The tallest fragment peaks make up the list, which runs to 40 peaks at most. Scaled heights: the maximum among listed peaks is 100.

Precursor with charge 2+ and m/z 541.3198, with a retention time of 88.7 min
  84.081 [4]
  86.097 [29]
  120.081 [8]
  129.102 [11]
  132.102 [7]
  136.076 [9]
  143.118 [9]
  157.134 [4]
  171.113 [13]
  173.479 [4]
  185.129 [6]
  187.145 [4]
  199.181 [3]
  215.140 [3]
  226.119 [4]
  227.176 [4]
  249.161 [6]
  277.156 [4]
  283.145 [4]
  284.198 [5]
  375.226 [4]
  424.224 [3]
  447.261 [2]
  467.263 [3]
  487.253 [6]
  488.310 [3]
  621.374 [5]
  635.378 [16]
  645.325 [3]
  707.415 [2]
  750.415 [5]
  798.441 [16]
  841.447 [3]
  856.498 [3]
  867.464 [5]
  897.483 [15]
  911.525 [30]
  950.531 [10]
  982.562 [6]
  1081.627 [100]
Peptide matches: {"VALYFIDKL": 0.99}
Formula: C54H84N10O13; Calculated monoisotopic mass: 1080.6219 Da; Precursor error: +2.9 ppm; Bonds covered: 7 of 8; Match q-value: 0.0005; Observed mass: 1080.625 Da
Ion assignments:
  84.081 [4] <imm K-NH3>
  86.097 [29] <imm L/I>
  120.081 [8] <imm F>
  129.102 [11] <?>
  132.102 [7] <y1>
  136.076 [9] <imm Y>
  143.118 [9] <a2>
  157.134 [4] <int AL-CO>
  171.113 [13] <b2>
  173.479 [4] <?>
  185.129 [6] <int AL>
  187.145 [4] <?>
  199.181 [3] <?>
  215.140 [3] <?>
  226.119 [4] <?>
  227.176 [4] <?>
  249.161 [6] <int LY-CO>
  277.156 [4] <int LY>
  283.145 [4] <?>
  284.198 [5] <b3>
  375.226 [4] <y3>
  424.224 [3] <int LYF>
  447.261 [2] <b4>
  467.263 [3] <b8-NH3^2+>
  487.253 [6] <?>
  488.310 [3] <y4>
  621.374 [5] <?>
  635.378 [16] <y5>
  645.325 [3] <?>
  707.415 [2] <b6>
  750.415 [5] <?>
  798.441 [16] <y6>
  841.447 [3] <?>
  856.498 [3] <?>
  867.464 [5] <?>
  897.483 [15] <?>
  911.525 [30] <y7>
  950.531 [10] <b8>
  982.562 [6] <y8>
  1081.627 [100] <p>

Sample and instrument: Material from Homo sapiens was analysed. Sample details: run type: fraction series; strain: SK-N-MC expressing HLA-A*02:01; material: cells; health: Ewing sarcoma; treatment: untreated; extract: HLA class I peptides (bb7.2 immunoprecipitation); fraction: 8. Proteolytic digestion was not part of the sample preparation. Spectrometer: Orbitrap Fusion.